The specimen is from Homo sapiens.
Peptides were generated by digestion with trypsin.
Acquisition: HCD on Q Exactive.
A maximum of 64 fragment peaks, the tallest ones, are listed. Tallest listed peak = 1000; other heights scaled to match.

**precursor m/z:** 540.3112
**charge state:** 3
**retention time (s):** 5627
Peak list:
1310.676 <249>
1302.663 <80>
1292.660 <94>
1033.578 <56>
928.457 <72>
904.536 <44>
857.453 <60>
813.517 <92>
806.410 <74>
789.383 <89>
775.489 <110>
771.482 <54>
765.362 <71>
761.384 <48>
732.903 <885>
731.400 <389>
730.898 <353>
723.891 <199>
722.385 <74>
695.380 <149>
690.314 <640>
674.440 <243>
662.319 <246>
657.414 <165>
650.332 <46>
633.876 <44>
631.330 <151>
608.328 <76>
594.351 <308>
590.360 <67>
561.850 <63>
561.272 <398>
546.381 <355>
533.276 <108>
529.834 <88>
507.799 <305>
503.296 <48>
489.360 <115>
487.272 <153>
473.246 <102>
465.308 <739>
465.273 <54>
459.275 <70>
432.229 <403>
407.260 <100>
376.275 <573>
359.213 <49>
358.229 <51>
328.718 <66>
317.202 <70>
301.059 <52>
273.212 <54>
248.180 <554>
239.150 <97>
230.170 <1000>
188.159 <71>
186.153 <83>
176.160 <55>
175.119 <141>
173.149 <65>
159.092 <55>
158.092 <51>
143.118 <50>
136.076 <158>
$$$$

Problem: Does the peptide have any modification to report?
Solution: The answer is yes: a TMT 6/10/11-plex tag on the N-terminus and a TMT 6/10/11-plex tag on K10.

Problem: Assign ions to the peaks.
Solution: 376.275 [y1]; 489.360 [y2]; 546.381 [y3]; 674.440 [y4]; 465.308 [y6++]; 529.834 [y7++]; 594.351 [y8++]; 317.202 [b1]; 432.229 [b2]; 561.272 [b3]; 690.314 [b4]; 789.383 [b5]; 473.246 [b6++]; 657.414 [y4-NH3]; 813.517 [y5-NH3]; 407.260 [y5-NH3++]; 928.457 [b6-NH3]; 533.276 [a3]; 662.319 [a4]; 761.384 [a5]; 230.170 [whole tag]

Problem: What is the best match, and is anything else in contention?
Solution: [+229.1629]-SDEEVRQGLK[+229.1629]
How sure: 0.99

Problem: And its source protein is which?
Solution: Glutaredoxin-3 (GLRX3, O76003), residues 183 to 192.

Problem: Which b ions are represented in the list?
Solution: b1, b2, b3, b4, b5 and b6.